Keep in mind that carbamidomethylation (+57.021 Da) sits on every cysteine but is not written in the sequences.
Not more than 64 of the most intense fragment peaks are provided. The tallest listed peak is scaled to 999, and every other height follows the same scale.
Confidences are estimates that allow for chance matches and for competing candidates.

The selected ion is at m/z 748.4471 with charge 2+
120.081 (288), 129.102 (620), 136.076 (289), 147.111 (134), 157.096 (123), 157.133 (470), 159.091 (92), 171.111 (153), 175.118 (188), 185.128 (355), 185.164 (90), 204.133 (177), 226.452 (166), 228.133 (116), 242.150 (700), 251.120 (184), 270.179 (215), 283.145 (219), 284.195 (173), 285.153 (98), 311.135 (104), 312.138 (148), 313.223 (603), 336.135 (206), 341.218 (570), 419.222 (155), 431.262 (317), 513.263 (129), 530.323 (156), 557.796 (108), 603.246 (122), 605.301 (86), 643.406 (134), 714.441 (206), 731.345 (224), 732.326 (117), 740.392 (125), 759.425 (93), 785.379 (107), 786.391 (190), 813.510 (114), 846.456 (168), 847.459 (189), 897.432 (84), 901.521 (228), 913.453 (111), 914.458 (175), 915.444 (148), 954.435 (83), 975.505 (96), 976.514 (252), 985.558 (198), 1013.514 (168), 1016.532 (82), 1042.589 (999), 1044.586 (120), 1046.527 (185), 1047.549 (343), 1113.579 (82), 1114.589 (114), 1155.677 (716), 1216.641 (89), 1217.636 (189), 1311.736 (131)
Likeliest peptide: AIGVLGGDVALVGAVGK (prob. 99%)
Mods: none; Formula: C67H118N18O20; Calculated monoisotopic mass: 1494.8770 Da; Precursor error: +1.8 ppm; Explained intensity: 52%; Backbone bonds with an ion: 12 of 16; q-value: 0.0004; Measured neutral mass: 1494.880 Da; Specificity: one end was not made by the enzyme
Explained peaks: 129.102 = y1-H2O+; 147.111 = y1+; 157.133 = a2+; 185.128 = b2+; 204.133 = y2+; 228.133 = internal LGG; 242.150 = b3+; 270.179 = internal IGV; 284.195 = internal VAL; 285.153 = internal GAVG; 313.223 = a4+; 341.218 = b4+; 431.262 = y5+; 530.323 = y6+; 643.406 = y7+; 714.441 = y8+; 813.510 = y9+; 985.558 = y11+; 1042.589 = y12+; 1155.677 = y13+; 1311.736 = y15+

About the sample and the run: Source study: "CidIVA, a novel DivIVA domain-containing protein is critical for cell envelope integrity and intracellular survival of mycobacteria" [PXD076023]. Experimental condition: organism: Mycobacterium smegmatis; material: cell lysate immunoprecipitate; treatment: anti-FLAG pull-down; time: 12 h growth. Digestion protease: trypsin. The peptide ions were fragmented by HCD; the mass spectrometer was orbitrap.